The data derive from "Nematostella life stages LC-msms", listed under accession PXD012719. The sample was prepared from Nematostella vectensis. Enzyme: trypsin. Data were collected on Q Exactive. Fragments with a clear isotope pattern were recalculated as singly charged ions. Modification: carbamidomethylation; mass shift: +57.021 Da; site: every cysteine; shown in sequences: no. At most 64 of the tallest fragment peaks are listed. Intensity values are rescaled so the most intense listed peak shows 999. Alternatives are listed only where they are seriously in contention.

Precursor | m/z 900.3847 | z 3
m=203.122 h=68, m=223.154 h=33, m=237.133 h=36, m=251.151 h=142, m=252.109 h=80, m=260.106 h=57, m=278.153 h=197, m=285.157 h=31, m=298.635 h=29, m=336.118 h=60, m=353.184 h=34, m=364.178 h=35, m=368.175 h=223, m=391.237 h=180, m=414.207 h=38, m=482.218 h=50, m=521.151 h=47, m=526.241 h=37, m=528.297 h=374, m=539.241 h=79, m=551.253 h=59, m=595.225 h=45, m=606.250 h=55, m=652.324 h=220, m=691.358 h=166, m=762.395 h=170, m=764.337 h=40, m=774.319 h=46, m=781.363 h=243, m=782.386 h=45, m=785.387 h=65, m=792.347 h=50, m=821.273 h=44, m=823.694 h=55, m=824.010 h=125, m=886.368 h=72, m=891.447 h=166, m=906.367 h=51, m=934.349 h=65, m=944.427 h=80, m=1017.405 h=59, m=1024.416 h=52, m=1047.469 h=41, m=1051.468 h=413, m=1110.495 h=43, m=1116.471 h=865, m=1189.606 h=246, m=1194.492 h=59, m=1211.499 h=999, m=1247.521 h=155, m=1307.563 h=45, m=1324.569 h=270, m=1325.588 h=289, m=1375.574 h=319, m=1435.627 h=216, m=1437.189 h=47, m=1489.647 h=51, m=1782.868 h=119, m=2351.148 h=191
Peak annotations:
278.153: y2
391.237: y3
528.297: y4
691.358: y5
762.395: y6
891.447: y7
1051.468: y8
526.241: y8^2
1211.499: y9
606.250: y9^2
1324.569: y10
792.347: y12^2
1024.416: y16^2
368.175: b3
482.218: b4
539.241: b5
652.324: b6
781.363: b7
944.427: b8
1116.471: b10
1247.521: b11
1375.574: b12
1307.563: y10-NH3
1435.627: y11-NH3
764.337: b7-NH3
203.122: a2
223.154: int HL-CO
237.133: int VH
251.151: int HL
252.109: int HN
260.106: int MQ
285.157: int NGI
336.118: int YGD
521.151: int CCEA
Ranking:
1. MVHNGIEYGDMQLCCEAYHLMK (confidence 0.90)
PTMs: only the fixed ones | Chemical formula: C114H175N31O35S5 | Error: -5.5 ppm | Share of listed intensity explained: 76% | Cleavages seen: 17 of 21